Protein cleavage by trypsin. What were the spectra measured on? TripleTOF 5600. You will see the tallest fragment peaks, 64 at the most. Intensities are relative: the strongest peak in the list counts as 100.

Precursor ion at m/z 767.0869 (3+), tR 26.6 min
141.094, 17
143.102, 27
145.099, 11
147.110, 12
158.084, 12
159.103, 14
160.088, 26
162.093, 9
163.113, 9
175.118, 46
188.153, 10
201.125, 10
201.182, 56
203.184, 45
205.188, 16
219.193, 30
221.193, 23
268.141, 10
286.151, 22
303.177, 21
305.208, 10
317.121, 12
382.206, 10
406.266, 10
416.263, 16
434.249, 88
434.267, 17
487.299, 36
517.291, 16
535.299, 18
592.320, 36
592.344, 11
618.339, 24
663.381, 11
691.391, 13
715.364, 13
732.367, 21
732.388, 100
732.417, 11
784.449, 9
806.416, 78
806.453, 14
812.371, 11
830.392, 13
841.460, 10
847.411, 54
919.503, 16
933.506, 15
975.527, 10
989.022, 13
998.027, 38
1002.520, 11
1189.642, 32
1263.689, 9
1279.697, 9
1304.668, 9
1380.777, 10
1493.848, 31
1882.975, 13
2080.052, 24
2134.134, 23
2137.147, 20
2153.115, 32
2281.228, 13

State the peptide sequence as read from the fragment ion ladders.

Neutral mass 2298.239 Da (precursor m/z 767.0869, 3+).

y-ion series, C-terminus onward, starting at 19.018 (water plus a proton):
y1 175.118: +156.100 = R
y2 303.177: +128.059 = Q
y3 416.263: +113.086 = L/I
y4 487.299: +71.036 = A
y5 618.339: +131.040 = M
y6 732.388: +114.049 = N
y7 847.411: +115.023 = D
y8 1279.697: +432.286 = K(+304.21)
y10 1493.848: +214.151 = a gap that could be L/I + T
Between the last y ion and the whole peptide (MH+): 805.40 = an open gap

b series, reading in from the N-terminus, initial value a proton (1.007):
b1 434.249: +433.242 = E with the terminal +304.21
b2 535.299: +101.050 = T
b3 592.320: +57.021 = G
b4 691.391: +99.071 = V
b5 806.416: +115.025 = D
b6 919.503: +113.087 = L/I

From b 919.503, y 1279.697 and the neutral mass: 101.05 = T

[+304.2054]-ETGVDLTK[+304.2054]DNMALQR matches; calculated mass 2298.246 Da. The mass differences alone cannot distinguish L from I.

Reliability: almost certain
Assigned peaks:
732.39	y6
434.25	b1
806.42	b5
847.41	y7
175.12	y1
487.30	y4
592.32	b3
1493.85	y10
618.34	y5
286.15	y2-NH3
303.18	y2
535.30	b2
416.26	y3
517.29	b2-H2O
919.50	b6
933.51	y14^2
830.39	y7-NH3
691.39	b4
715.36	y6-NH3
1380.78	y9
406.27	a1
841.46	b10^2
784.45	b9^2
1279.70	y8